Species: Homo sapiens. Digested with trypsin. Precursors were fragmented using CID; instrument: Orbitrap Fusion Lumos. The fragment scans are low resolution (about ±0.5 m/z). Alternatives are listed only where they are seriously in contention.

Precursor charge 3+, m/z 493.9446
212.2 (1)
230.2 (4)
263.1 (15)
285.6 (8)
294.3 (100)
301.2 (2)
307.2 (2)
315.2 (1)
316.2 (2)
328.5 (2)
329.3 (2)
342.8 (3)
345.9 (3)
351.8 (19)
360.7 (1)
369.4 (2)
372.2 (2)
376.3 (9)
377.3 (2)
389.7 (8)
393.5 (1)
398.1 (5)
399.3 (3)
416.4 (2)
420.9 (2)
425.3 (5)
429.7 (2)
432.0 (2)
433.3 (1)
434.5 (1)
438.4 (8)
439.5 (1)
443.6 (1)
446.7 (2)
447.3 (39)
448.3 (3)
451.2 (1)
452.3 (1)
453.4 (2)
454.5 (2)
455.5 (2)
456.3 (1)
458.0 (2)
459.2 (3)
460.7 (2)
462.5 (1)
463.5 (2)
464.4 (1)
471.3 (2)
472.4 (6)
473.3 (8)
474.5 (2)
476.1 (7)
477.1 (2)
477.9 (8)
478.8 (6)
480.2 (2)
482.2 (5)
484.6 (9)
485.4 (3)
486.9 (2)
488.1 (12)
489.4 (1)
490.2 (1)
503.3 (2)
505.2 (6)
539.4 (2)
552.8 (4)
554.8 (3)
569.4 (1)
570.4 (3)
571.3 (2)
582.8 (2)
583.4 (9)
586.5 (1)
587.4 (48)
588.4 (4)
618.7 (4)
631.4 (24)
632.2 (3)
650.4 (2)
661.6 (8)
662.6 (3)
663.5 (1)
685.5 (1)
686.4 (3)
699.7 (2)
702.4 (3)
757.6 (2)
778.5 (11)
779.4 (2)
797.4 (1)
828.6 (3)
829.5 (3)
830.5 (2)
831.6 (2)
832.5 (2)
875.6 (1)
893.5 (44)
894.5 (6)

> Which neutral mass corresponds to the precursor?
(m/z − 1.00728) × 3 = 1478.812 Da.

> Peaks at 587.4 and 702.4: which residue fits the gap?
Taking the difference yields 115.0, in agreement with aspartate (D), residue mass 115.0.

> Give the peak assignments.
376.3 is y_1, 587.4 is y_3, 294.3 is y_3++, 702.4 is y_4, 351.8 is y_4++, 425.3 is y_5++, 631.4 is b_4, 778.5 is b_5, 389.7 is b_5++, 893.5 is b_6, 447.3 is b_6++, 552.8 is b_8++, 472.4 is y_2-H2O, 473.3 is y_2-NH3, 570.4 is y_3-NH3, 485.4 is b_3-H2O, 488.1 is parent-H2O+++, 377.3 is y_1 isotope, 474.5 is y_2-NH3 isotope, 571.3 is y_3-NH3 isotope, 588.4 is y_3 isotope, 632.2 is b_4 isotope, 779.4 is b_5 isotope, 894.5 is b_6 isotope

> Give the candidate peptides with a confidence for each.
[+229.1629]-VSSQFDPNK[+229.1629]
Chance of being right: 0.99